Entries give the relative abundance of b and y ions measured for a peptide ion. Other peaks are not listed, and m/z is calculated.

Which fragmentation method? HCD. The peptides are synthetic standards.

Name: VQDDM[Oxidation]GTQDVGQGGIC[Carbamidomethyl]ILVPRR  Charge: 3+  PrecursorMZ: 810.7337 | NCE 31
175.119  28 y1
214.640  21 y3++
228.134  100 b2
264.174  17 y4++
320.716  10 y5++
343.161  24 b3
377.258  4 y6++
428.273  26 y3
457.274  14 y7++
458.188  11 b4
513.816  4 y8++
527.341  4 y4
542.326  7 y9++
570.837  25 y10++
605.224  4 b5
634.866  11 y11++
663.377  85 y12++
712.911  83 y13++
770.425  38 y14++
834.454  36 y15++
884.978  23 y16++
913.489  73 y17++
987.006  21 y18++
1044.520  14 y19++
1102.033  51 y20++

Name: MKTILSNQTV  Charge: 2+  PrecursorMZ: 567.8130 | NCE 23
118.086  19 y1
219.134  63 y2
260.143  34 b2
347.193  14 y3
361.190  11 b3
394.720  1 b7++
458.750  20 b8++
461.235  19 y4
474.274  40 b4
509.273  69 b9++
548.267  56 y5
587.359  100 b5
661.352  42 y6
674.391  23 b6
774.436  5 y7
788.433  15 b7
875.483  13 y8
916.492  60 b8
1003.578  7 y9
1017.540  22 b9

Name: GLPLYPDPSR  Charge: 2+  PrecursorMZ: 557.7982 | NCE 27
171.113  2 b2
268.166  7 b3
359.204  24 y3
367.677  5 y6++
381.250  5 b4
472.745  100 y8++
544.313  5 b5
571.283  59 y5
734.347  35 y6
847.431  10 y7
944.484  12 y8

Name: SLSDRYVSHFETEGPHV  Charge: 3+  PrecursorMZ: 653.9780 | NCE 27
118.086  6 y1
201.123  18 b2
255.145  27 y2
352.198  14 y3
409.219  33 y4
458.214  9 y8++
523.257  100 b9++
526.743  32 y9++
538.262  19 y5
570.259  17 y10++
596.791  49 b10++
639.310  49 y6
661.312  52 b11++
711.836  16 b12++
722.347  5 b6
768.352  63 y7
776.357  19 b13++
804.868  94 b14++
821.415  28 b7
836.889  5 y14++
853.394  40 b15++
880.405  45 y15++
908.447  69 b8
915.421  75 y8
921.924  10 b16++
1045.506  22 b9

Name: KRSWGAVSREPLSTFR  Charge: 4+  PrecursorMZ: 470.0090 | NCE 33
143.105  1 b2++
175.119  26 y1
212.121  1 y3++
255.637  2 y4++
279.661  3 b4++
285.203  1 b2
308.172  3 b5++
312.179  20 y5++
322.187  11 y2
343.530  1 b9+++
343.690  7 b6++
360.706  3 y6++
372.235  1 b3
386.544  9 b10+++
393.224  2 b7++
397.888  1 y10+++
418.895  8 b11+++
423.235  16 y3
456.590  2 b12+++
485.600  1 b13+++
503.277  5 y8++
510.267  58 y4
514.791  2 b9++
546.793  100 y9++
558.315  4 b4
579.312  11 b10++
583.645  10 y15+++
596.328  82 y10++
615.336  4 b5
623.351  9 y5
627.839  7 b11++
631.846  43 y11++
660.357  42 y12++
684.381  2 b12++
686.373  5 b6
720.404  10 y6
753.397  1 y13++
849.446  3 y7

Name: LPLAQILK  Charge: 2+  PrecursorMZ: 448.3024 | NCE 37
147.113  44 y1
211.144  50 b2
260.197  36 y2
324.228  4 b3
343.234  1 y6++
373.281  27 y3
391.760  63 y7++
395.265  5 b4
501.340  13 y4
523.324  52 b5
572.377  100 y5
636.408  8 b6
685.461  90 y6
782.513  32 y7

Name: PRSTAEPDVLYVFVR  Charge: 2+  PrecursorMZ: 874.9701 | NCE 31
175.119  58 y1
254.161  26 b2
421.256  5 y3
520.324  5 y4
533.780  22 b10++
615.312  27 b11++
642.321  59 b6
738.380  5 b13++
796.472  5 y6
854.400  68 b8
895.540  77 y7
953.469  6 b9
1066.553  17 b10
1107.620  100 y9
1229.616  16 b11
1236.662  6 y10
1307.699  8 y11
1328.684  14 b12
1408.747  6 y12
1495.779  25 y13
1574.821  16 b14